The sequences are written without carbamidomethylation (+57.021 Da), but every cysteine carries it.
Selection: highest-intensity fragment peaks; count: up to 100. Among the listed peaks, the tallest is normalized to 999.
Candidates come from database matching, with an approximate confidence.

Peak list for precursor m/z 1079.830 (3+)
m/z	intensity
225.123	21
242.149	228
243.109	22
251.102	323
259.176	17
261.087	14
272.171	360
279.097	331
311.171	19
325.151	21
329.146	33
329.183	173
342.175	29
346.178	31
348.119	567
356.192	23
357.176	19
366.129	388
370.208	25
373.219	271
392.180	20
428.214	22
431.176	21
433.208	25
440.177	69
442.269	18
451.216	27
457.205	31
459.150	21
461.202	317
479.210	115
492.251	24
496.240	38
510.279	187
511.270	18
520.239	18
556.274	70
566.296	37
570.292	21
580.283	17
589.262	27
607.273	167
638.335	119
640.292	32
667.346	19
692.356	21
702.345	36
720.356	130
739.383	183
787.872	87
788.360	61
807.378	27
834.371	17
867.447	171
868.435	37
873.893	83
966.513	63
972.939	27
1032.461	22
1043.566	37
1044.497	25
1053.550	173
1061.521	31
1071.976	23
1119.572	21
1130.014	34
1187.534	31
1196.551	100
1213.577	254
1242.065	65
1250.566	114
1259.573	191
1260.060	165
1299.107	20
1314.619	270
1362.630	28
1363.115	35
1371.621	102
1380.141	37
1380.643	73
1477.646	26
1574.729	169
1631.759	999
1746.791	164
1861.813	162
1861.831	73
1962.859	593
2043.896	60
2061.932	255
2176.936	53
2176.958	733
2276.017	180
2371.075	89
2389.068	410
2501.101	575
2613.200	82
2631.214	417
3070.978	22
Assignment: DYSLQIQNVDVTDDGPYTCSVQTQHTPR
Reliability: almost certain
Theoretical neutral mass: 3236.4680 Da | Explained intensity: 85% | Bonds covered: 23 of 27 | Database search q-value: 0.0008 | Protein: Neuronal growth regulator 1 (NEGR1, Q7Z3B1)
What each peak is: 242.149: int LQ | 243.109: int QN | 251.102: a2 | 261.087: b2-18 | 272.171: y2 | 279.097: b2 | 311.171: int SLQ-18 | 329.146: int NVD | 329.183: int SLQ | 342.175: int QNV | 348.119: b3-18 | 356.192: y3-17 | 366.129: b3 | 370.208: int QIQ | 373.219: y3 | 428.214: int NVDV | 431.176: int DVTD | 442.269: int SLQI | 451.216: a4 | 457.205: int QNVD | 461.202: b4-18 | 479.210: b4 | 510.279: y4 | 589.262: b5-18 | 607.273: b5 | 638.335: y5 | 702.345: b6-18 | 720.356: b6 | 739.383: y6 | 787.872: y13(2+) | 807.378: y14-18(2+) | 867.447: y7 | 873.893: y15(2+) | 966.513: y8 | 972.939: y17-18(2+) | 1044.497: b9-17 | 1053.550: y9 | 1061.521: b9 | 1130.014: y20-17(2+) | 1196.551: y10-17 | 1213.577: y10 | 1250.566: y22-18(2+) | 1259.573: y22(2+) | 1314.619: y11 | 1371.621: y24-17(2+) | 1380.141: y24(2+) | 1380.643: y24(2+) isotope | 1574.729: y13 | 1631.759: y14 | 1746.791: y15 | 1861.813: y16 | 1962.859: y17 | 2043.896: y18-18 | 2061.932: y18 | 2176.958: y19 | 2276.017: y20 | 2501.101: y22-17 | 2613.200: y23-18 | 2631.214: y23

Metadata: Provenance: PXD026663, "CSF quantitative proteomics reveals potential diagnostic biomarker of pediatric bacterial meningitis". Biological source: Homo sapiens. The sample: material: cerebrospinal fluid. The proteins underwent trypsin digestion. The spectra were recorded on Q Exactive. Fragment peaks have been charge-reduced to 1+ wherever their charge could be determined.